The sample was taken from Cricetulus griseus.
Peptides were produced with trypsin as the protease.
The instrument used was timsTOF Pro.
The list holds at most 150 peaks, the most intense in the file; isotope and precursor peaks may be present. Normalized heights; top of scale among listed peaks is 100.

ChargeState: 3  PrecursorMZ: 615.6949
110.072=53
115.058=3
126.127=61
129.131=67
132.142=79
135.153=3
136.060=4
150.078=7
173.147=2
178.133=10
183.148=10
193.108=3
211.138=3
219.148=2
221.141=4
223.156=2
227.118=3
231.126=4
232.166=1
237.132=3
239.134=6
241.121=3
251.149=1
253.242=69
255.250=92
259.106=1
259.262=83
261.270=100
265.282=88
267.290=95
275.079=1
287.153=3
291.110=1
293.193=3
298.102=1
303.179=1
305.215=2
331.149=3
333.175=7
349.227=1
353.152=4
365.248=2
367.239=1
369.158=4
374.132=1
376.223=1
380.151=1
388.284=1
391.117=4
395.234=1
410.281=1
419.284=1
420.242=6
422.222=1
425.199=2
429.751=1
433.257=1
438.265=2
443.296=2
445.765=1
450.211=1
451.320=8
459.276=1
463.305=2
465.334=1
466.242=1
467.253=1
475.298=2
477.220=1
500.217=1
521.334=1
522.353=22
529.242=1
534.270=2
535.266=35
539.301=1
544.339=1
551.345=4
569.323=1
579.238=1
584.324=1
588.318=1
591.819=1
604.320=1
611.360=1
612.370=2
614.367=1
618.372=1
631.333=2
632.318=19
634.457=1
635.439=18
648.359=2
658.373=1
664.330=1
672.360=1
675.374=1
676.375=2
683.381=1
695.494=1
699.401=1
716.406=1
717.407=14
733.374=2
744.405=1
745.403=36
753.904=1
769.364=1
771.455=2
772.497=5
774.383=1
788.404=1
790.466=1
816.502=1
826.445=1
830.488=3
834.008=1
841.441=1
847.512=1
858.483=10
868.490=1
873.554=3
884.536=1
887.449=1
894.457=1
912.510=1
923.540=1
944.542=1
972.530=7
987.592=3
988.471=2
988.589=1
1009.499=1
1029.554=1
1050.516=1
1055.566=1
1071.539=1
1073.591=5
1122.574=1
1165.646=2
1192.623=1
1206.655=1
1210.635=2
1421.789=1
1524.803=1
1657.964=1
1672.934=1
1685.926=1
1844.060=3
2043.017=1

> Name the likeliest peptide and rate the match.
(+304.21)-DDPIINTHLAK(+304.21) (secure)

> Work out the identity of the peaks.
- 110.072: imm. H
- 126.127: reporter ion
- 129.131: reporter ion
- 132.142: reporter ion
- 135.153: reporter ion
- 305.215: intact tag
- 420.242: b1
- 451.320: y1
- 466.242: internal-INTH
- 522.353: y2
- 535.266: b2
- 604.320: a3
- 632.318: b3
- 635.439: y3
- 676.375: internal-PIINTH
- 717.407: a4
- 745.403: b4
- 772.497: y4
- 830.488: a5
- 858.483: b5
- 873.554: y5
- 972.530: b6
- 987.592: y6
- 988.589: y6 13C
- 1055.566: b7-H2O
- 1073.591: b7
- 1192.623: b8-H2O
- 1210.635: b8

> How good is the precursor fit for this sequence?
The calculated m/z is 615.6957, so the error is -1.3 ppm.

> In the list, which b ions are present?
b1, b2, b3, b4, b5, b6, b7 and b8.

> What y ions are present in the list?
y1, y2, y3, y4, y5 and y6.

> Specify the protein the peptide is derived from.
26S proteasome non-ATPase regulatory subunit 11 (Psmd11, A0A8C2M5J1), residues 315 to 325; number of other genes with the same peptide: 1.